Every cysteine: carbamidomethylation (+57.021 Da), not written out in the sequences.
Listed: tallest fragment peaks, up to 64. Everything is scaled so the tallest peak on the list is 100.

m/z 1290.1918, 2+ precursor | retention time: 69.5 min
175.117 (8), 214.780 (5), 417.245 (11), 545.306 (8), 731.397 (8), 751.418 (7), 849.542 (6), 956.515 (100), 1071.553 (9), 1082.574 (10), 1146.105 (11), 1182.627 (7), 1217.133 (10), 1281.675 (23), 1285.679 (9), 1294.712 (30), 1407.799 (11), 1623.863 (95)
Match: VASSRLHTTLLDITDPQSVQQAAK - 90%
Formula: C110H187N33O38
Theoretical neutral mass: 2578.3715 Da
Precursor error: -0.9 ppm
Share of listed intensity explained: 90%
Bond coverage: 10 of 23
Protein match: Retinol dehydrogenase 5 (RDH5, Q92781)
Measured neutral mass: 2578.369 Da
Stretches of unproven order: V1-H7, T8-D12, P16-Q17, S18-V19
Assigned peaks:
956.515,y9+
1623.863,b15+
1294.712,b12+
1281.675,precursor-NH3++
1407.799,b13+
1146.105,b21++
417.245,y4+
1217.133,b23++
1285.679,y12+
1071.553,y10+
731.397,y7+
545.306,y5+
751.418,b7+

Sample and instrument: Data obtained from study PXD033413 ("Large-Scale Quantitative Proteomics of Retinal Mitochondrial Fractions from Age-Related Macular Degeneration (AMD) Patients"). The sample was obtained from Homo sapiens. Sample conditions: material: retinal pigment epithelium, organelle-enriched fraction; clinical group: early AMD (Minnesota Grading System stage 2). Cleaved with trypsin. Instrument: Orbitrap Fusion Lumos.